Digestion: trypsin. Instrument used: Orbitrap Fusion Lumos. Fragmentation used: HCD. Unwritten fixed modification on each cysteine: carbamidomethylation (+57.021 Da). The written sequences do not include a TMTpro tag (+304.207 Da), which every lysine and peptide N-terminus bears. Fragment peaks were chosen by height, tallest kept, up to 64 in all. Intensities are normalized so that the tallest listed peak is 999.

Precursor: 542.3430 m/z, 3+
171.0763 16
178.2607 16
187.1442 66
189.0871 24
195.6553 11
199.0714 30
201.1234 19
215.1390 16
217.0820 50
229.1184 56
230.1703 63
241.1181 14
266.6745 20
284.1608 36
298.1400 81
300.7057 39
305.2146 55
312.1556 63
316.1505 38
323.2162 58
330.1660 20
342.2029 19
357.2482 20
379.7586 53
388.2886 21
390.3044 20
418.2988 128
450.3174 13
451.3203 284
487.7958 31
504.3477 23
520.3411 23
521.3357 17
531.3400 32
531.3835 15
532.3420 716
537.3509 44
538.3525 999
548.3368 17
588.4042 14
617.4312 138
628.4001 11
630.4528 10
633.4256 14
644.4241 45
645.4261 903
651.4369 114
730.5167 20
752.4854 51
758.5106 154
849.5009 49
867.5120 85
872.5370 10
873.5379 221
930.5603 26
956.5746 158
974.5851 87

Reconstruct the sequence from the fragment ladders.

Precursor neutral mass is 1624.007 Da (m/z 542.3430, charge state 3+).

Series: y; read from: C-terminus; start: water plus a proton (19.018):
y1 451.3203: +432.3025 = K(+304.21)
y2 538.3525: +87.0322 = S
y3 651.4369: +113.0844 = L/I
y4 752.4854: +101.0485 = T
y5 867.5120: +115.0266 = D
Going from the last y ion to the whole peptide (MH+): 757.50 = a gap, not read here

Stepping through the b ions from the N-terminus, beginning from a proton (1.007):
b1 418.2988: +417.2915 = L/I with the terminal +304.21
b2 532.3420: +114.0432 = N
b3 645.4261: +113.0841 = L/I
b4 758.5106: +113.0845 = L/I
b5 873.5379: +115.0273 = D
b6 974.5851: +101.0472 = T
Remaining mass between the last b ion and MH+ - H2O: 632.42 = a gap, not read here

Match = LNILDTLSK, mass (calc.) = 1624.006 Da. Note that the steps do not separate L from I.

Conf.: 0.99
Peak labels: 187.14 = internal-TL-CO | 189.09 = internal-DT-CO | 199.07 = internal-DT-H2O | 201.12 = internal-LS | 215.14 = internal-TL | 217.08 = internal-DT | 229.12 = internal-LD | 305.21 = tag ion | 312.16 = internal-LDT-H2O | 330.17 = internal-LDT | 342.20 = internal-ILD | 390.30 = a1 | 418.30 = b1 | 451.32 = y1 | 504.35 = a2 | 520.34 = y2-H2O | 532.34 = b2 | 538.35 = y2 | 617.43 = a3 | 628.40 = b3-NH3 | 633.43 = y3-H2O | 645.43 = b3 | 651.44 = y3 | 730.52 = a4 | 752.49 = y4 | 758.51 = b4 | 849.50 = y5-H2O | 867.51 = y5 | 873.54 = b5 | 956.57 = b6-H2O | 974.59 = b6